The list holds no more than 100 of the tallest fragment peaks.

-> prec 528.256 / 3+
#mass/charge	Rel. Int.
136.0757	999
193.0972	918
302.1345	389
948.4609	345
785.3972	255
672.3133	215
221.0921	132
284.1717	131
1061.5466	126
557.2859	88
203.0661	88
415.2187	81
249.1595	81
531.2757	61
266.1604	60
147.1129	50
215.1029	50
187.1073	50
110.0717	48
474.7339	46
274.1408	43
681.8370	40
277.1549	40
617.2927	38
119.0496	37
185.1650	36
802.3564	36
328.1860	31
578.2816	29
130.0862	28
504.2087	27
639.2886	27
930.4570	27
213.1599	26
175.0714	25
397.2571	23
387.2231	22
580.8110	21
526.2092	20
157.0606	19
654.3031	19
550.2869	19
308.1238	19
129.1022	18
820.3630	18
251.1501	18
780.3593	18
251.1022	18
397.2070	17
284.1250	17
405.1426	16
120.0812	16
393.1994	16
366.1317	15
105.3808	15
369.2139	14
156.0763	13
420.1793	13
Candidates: {"GYSDVLYLDC[Carbamidomethyl]LHK": "99%"}
PTMs: carbamidomethylation on C10
Calculated mass: 1581.7497 Da
Explained intensity: 93%
Bond coverage: 11 of 12
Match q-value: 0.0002
Observed mass: 1581.746 Da
Peak identities: {"147.1129": "y1 +K", "284.1717": "y2 +H", "397.2571": "y3 +L", "557.2859": "y4 +C[Carbamidomethyl]", "672.3133": "y5 +D", "785.3972": "y6 +L", "393.1994": "y6(2+)", "948.4609": "y7 +Y", "474.7339": "y7(2+)", "1061.5466": "y8 +L", "531.2757": "y8(2+)", "580.8110": "y9(2+) +V", "681.8370": "y11(2+) +SD", "221.0921": "b2 +GY", "308.1238": "b3 +S", "129.1022": "y1-H2O", "130.0862": "y1-NH3", "266.1604": "y2-H2O", "654.3031": "y5-H2O", "930.4570": "y7-H2O", "405.1426": "b4-H2O", "504.2087": "b5-H2O", "617.2927": "b6-H2O", "780.3593": "b7-H2O", "193.0972": "a2", "175.0714": "int(SD-CO)", "185.1650": "int(VL-CO)", "187.1073": "int(DV-CO)", "203.0661": "int(SD)", "213.1599": "int(VL)", "215.1029": "int(DV)", "249.1595": "int(LY-CO)", "251.1022": "int(YS)", "251.1501": "int(LH)", "277.1549": "int(LY)", "284.1250": "int(SDV-H2O)", "302.1345": "int(SDV)", "328.1860": "int(DVL)", "366.1317": "int(YSD)", "415.2187": "int(SDVL)", "526.2092": "int(DC[Carbamidomethyl]LH)", "110.0717": "imm H", "136.0757": "imm Y"}

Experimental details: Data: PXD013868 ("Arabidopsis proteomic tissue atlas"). Species of origin: Arabidopsis thaliana. Recorded for this sample: strain: Columbia-0; genotype: wild type. The peptides come from proteins digested with trypsin. The instrument in this experiment was Q Exactive HF; ions were fragmented by HCD.